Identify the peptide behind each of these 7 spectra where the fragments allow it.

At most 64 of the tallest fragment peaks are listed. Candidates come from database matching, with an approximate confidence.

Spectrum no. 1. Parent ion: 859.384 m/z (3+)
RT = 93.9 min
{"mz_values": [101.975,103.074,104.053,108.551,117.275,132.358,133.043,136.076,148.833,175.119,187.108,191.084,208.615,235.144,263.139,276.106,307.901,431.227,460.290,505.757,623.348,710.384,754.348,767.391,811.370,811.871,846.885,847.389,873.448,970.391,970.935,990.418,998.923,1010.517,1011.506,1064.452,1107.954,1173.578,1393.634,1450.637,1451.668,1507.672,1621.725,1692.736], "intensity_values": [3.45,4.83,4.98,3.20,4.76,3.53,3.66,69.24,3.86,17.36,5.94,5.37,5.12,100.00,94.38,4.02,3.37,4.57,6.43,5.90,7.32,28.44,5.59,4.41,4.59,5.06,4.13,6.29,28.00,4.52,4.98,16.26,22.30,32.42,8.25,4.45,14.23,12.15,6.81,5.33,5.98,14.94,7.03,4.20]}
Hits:
- YVVSMGSC(cam)ANGGGYYHYSYSVVR (99%)
Protein: NADH dehydrogenase [ubiquinone] iron-sulfur protein 7, mitochondrial (NDUFS7, O75251); Neutral mass: 2575.130 Da
Assignments: 175.119 is y1 +R | 460.290 is y4 +SVV | 623.348 is y5 +Y | 710.384 is y6 +S | 873.448 is y7 +Y | 1010.517 is y8 +H | 505.757 is y8++ | 1173.578 is y9 +Y | 1393.634 is y11 +GY | 1507.672 is y13 +GG | 754.348 is y13++ | 1621.725 is y14 +N | 811.370 is y14++ | 846.885 is y15++ +A | 998.923 is y18++ +GSC(cam) | 1064.452 is y19++ +M | 1107.954 is y20++ +S | 263.139 is b2 +YV | 990.418 is y18-NH3++ | 431.227 is b4-H2O | 235.144 is a2 | 187.108 is internal VS | 104.053 is imm M | 133.043 is imm C(cam) | 136.076 is imm Y | 811.871 is y14++ iso1 | 847.389 is y15++ iso1

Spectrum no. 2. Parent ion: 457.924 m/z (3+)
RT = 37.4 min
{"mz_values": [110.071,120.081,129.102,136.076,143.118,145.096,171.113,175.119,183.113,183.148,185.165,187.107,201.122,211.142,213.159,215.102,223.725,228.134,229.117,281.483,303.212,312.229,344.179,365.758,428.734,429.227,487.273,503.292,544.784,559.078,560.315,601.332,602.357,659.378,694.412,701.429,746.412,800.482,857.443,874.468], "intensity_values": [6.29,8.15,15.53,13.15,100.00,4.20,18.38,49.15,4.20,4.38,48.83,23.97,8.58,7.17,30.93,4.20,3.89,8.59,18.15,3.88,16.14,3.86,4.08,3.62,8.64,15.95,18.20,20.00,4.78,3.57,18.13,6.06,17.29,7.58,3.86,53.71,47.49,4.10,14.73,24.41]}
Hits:
- GILDVQSVQEKR (99%)
Protein: Small VCP/p97-interacting protein (SVIP, Q8NHG7); Neutral mass: 1370.750 Da
Assignments: 175.119 is y1 +R | 303.212 is y2 +K | 560.315 is y4 +QE | 659.378 is y5 +V | 746.412 is y6 +S | 874.468 is y7 +Q | 487.273 is y8++ +V | 544.784 is y9++ +D | 601.332 is y10++ +L | 171.113 is b2 +GI | 857.443 is y7-NH3 | 428.734 is y7-H2O++ | 429.227 is y7-NH3++ | 143.118 is a2 | 187.107 is internal SV | 201.122 is internal LD-CO | 215.102 is internal DV | 228.134 is internal VQ | 229.117 is internal LD

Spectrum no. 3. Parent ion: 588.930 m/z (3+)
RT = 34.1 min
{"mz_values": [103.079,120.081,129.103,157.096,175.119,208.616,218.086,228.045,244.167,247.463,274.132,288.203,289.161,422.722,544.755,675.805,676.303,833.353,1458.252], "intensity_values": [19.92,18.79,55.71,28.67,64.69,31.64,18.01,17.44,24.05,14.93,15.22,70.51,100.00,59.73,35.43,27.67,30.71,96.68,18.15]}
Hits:
- VGEEFDEDNRGLDNR (99%)
Protein: Retinoid-binding protein 7 (RBP7, Q96R05); Neutral mass: 1763.768 Da
Assignments: 175.119 is y1 +R | 289.161 is y2 +N | 422.722 is y7++ | 544.755 is y9++ +ED | 675.805 is y11++ +FD | 833.353 is y14++ +GEE | 157.096 is b2 +VG | 129.103 is a2 | 120.081 is imm F | 676.303 is y11++ iso1

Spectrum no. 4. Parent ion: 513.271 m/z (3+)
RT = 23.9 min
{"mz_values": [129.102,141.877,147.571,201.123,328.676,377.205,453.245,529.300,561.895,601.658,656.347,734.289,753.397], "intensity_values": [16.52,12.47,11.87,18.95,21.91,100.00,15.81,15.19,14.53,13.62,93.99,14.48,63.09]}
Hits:
- VEEKEGIPPQQQR (60%)
Neutral mass: 1536.791 Da
Assignments: 656.347 is y5 | 328.676 is y5++ | 753.397 is y6 +P | 377.205 is y6++ | 201.123 is a2

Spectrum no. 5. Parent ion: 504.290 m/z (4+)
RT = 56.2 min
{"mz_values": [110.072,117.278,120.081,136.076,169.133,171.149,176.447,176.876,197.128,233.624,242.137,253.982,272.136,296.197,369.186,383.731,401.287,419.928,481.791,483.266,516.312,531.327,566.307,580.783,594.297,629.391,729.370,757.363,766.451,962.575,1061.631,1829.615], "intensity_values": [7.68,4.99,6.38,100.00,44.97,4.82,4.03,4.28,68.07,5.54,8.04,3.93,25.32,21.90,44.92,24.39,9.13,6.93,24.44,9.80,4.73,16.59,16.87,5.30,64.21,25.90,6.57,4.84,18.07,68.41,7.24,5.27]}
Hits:
- RDPPQYPVVPVHLDRII (90%)
Protein: Non-secretory ribonuclease (RNASE2, P10153); Neutral mass: 2013.131 Da
Assignments: 401.287 is y3 +RII | 516.312 is y4 +D | 629.391 is y5 +L | 766.451 is y6 +H | 383.731 is y6++ | 962.575 is y8 +PV | 481.791 is y8++ | 1061.631 is y9 +V | 531.327 is y9++ | 419.928 is y11+++ +PV | 272.136 is b2 +RD | 369.186 is b3 +P | 233.624 is b4++ +P | 594.297 is b5 +Q | 757.363 is b6 +Y | 566.307 is b10-H2O++ | 729.370 is a6 | 169.133 is internal PV-CO | 197.128 is internal PV | 296.197 is internal PVV | 110.072 is imm H | 136.076 is imm Y

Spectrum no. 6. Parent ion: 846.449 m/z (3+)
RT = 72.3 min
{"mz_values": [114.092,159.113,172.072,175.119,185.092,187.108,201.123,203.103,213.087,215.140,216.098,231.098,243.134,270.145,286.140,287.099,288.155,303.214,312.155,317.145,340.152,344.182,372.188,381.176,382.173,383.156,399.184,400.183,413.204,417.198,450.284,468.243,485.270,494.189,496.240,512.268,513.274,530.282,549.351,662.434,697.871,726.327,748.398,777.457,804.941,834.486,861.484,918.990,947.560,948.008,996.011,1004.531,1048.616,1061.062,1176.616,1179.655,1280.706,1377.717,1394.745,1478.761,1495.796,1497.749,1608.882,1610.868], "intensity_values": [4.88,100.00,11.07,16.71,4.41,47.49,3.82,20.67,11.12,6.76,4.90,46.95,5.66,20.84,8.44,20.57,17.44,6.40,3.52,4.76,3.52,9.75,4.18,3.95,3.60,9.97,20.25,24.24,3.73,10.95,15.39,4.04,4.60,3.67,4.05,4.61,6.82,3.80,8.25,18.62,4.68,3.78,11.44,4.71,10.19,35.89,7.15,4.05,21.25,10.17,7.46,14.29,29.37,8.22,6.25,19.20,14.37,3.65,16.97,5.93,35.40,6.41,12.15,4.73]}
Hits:
- SVTELNGDIITNTMTLGDIVFKR (99%)
Neutral mass: 2536.325 Da
Assignments: 175.119 is y1 +R | 303.214 is y2 +K | 450.284 is y3 +F | 549.351 is y4 +V | 662.434 is y5 +I | 777.457 is y6 +D | 834.486 is y7 +G | 947.560 is y8 +L | 1048.616 is y9 +T | 1179.655 is y10 +M | 1280.706 is y11 +T | 1394.745 is y12 +N | 697.871 is y12++ | 1495.796 is y13 +T | 748.398 is y13++ | 1608.882 is y14 +I | 804.941 is y14++ | 861.484 is y15++ +I | 918.990 is y16++ +D | 1004.531 is y18++ +NG | 1061.062 is y19++ +L | 187.108 is b2 +SV | 288.155 is b3 +T | 417.198 is b4 +E | 530.282 is b5 +L | 1377.717 is y12-NH3 | 1478.761 is y13-NH3 | 996.011 is y18-NH3++ | 270.145 is b3-H2O | 399.184 is b4-H2O | 512.268 is b5-H2O | 159.113 is a2 | 172.072 is internal NG | 201.123 is internal VT | 203.103 is internal TE-CO | 213.087 is internal TE-H2O | 215.140 is internal IT | 216.098 is internal TN | 231.098 is internal TE | 243.134 is internal EL | 286.140 is internal GDI | 287.099 is internal NGD | 317.145 is internal TNT | 344.182 is internal TEL | 400.183 is internal LNGD

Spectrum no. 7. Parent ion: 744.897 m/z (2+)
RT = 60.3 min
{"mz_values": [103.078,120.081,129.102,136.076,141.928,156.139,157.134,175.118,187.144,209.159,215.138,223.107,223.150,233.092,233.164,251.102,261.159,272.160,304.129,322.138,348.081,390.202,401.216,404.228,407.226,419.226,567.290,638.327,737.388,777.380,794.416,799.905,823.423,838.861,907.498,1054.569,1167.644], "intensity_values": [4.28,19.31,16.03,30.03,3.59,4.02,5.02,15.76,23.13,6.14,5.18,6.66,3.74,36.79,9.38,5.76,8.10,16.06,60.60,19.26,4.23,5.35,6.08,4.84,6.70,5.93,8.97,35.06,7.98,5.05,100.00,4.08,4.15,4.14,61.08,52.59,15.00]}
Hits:
- YSALFLGVAYGATR (99%)
Protein: ATP synthase F(0) complex subunit e, mitochondrial (ATP5ME, P56385); Neutral mass: 1487.779 Da
Assignments: 175.118 is y1 +R | 404.228 is y4 +GAT | 567.290 is y5 +Y | 638.327 is y6 +A | 737.388 is y7 +V | 794.416 is y8 +G | 907.498 is y9 +L | 1054.569 is y10 +F | 1167.644 is y11 +L | 251.102 is b2 +YS | 322.138 is b3 +A | 777.380 is y8-NH3 | 233.092 is b2-H2O | 304.129 is b3-H2O | 223.107 is a2 | 233.164 is internal LF-CO | 261.159 is internal LF | 272.160 is internal SAL | 419.226 is internal SALF | 120.081 is imm F | 136.076 is imm Y

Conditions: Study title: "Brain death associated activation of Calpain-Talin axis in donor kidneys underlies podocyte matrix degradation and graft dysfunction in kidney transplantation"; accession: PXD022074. Origin (species): Homo sapiens. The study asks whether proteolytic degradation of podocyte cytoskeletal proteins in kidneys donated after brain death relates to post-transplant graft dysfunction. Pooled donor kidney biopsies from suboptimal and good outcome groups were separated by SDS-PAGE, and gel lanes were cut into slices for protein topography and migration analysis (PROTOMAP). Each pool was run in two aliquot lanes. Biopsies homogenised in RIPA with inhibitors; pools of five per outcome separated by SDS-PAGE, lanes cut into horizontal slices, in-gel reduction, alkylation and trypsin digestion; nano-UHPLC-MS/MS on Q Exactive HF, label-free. Enzyme used for proteolysis: trypsin. Source instrument: Q Exactive HF.